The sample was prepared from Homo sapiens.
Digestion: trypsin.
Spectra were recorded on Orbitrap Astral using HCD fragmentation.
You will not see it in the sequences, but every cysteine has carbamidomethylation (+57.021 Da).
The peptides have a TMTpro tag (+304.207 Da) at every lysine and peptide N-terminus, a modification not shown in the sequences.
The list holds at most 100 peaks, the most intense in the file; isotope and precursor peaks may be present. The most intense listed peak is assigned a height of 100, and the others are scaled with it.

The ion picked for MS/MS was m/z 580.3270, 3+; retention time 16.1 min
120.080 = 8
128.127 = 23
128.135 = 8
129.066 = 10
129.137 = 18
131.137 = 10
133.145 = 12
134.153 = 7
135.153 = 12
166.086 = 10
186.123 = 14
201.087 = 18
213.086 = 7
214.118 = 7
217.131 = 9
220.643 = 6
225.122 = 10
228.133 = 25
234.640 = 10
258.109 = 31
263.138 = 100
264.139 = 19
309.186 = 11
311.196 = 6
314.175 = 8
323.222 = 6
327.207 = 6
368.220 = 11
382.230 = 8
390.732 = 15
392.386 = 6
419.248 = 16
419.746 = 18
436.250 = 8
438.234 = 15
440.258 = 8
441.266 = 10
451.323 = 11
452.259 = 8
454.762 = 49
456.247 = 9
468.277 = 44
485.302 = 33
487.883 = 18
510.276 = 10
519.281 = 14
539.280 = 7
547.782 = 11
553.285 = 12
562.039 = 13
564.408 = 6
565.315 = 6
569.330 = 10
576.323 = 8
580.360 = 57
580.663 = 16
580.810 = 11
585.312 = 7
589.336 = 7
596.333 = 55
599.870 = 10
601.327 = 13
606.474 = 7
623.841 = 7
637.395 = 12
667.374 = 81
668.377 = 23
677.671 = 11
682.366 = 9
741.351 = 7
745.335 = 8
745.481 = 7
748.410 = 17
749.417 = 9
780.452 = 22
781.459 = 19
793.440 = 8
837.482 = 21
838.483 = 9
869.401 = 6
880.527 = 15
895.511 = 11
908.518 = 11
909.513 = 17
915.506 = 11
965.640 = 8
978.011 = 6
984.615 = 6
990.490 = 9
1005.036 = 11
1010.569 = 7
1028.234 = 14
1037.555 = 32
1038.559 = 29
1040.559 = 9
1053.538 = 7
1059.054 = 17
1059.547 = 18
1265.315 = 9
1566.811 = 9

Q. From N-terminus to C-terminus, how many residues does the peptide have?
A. Its length is 13 residues.

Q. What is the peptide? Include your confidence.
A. YQALGAELNVLPF, 99%

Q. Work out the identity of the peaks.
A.
ion	m/z
y1	166.086
y2	263.138
y5	589.336
b1	468.277
b2	596.333
b3	667.374
b4	780.452
b5	837.482
b6	908.518
b7	1037.555
a6	880.527
int. GAE	258.109
int. ELNV	456.247
immonium F	120.080
tag reporter	128.127
tag reporter	128.135
tag reporter	129.137
tag reporter	131.137
tag reporter	133.145
tag reporter	134.153
tag reporter	135.153
y2 M+1	264.139
b3 M+1	668.377
b4 M+1	781.459
b5 M+1	838.483
b7 M+1	1038.559

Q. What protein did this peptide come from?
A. Cytosolic 10-formyltetrahydrofolate dehydrogenase (ALDH1L1, O75891), residues 73 to 85.

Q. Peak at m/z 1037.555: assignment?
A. The peak at m/z 1037.555 is the ion b7, which here means the first 7 residues (YQALGAE), charge 1+.

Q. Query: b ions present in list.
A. b1, b2, b3, b4, b5, b6 and b7.

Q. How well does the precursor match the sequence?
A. The theoretical m/z is 580.3281, which gives an error of -2.0 ppm.